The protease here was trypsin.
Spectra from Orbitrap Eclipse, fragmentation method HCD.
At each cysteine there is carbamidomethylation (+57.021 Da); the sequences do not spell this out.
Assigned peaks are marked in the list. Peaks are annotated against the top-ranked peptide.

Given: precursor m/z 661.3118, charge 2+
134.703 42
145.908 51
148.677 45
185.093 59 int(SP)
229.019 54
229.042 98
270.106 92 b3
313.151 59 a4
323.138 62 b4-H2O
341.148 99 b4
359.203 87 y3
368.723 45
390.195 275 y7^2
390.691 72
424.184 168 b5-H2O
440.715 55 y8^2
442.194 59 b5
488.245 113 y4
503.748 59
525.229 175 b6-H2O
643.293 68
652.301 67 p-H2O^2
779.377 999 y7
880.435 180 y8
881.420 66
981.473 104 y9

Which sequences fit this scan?
[Gln->pyro-Glu]-QASATTPGHESPR, confident, 99%

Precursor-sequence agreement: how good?
Taking 661.3102 as the calculated m/z, the error equals +2.4 ppm.